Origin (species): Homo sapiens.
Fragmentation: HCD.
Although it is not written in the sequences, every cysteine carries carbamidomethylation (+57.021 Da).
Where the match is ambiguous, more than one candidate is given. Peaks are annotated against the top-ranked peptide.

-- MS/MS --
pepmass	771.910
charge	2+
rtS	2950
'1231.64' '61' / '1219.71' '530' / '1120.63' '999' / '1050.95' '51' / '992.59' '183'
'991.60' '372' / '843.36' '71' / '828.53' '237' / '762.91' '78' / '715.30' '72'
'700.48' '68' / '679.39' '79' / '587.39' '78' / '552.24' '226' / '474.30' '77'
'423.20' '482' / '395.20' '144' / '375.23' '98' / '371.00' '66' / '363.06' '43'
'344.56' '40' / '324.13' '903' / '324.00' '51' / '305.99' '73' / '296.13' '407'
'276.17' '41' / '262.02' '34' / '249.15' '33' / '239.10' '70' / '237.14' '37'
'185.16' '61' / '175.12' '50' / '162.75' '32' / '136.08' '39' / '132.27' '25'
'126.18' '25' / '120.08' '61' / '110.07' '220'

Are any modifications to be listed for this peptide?
Yes, the peptide bears acetylation on the N-terminus.

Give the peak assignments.
175.12: y1, 276.17: y2, 375.23: y3, 474.30: y4, 587.39: y5, 700.48: y6, 828.53: y7, 991.60: y8, 1120.63: y9, 1219.71: y10, 324.13: b3, 423.20: b4, 552.24: b5, 715.30: b6, 843.36: b7, 296.13: a3, 395.20: a4, 762.91: precursor-H2O(2+), 237.14: int(HV), 110.07: imm. H, 136.08: imm. Y

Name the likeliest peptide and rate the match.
{"[+42.0106]-SGHVEYQILVVTR": "90%"}

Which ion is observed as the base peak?
The signal at m/z 1120.63 is annotated y9: the last 9 residues (EYQILVVTR), charge 1+.

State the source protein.
HCLS1-binding protein 3 (HS1BP3, Q53T59), residues 36 to 48.

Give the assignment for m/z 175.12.
The signal at m/z 175.12 corresponds to y1, namely the last residue (R), charge 1+.

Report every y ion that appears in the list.
y1, y2, y3, y4, y5, y6, y7, y8, y9 and y10.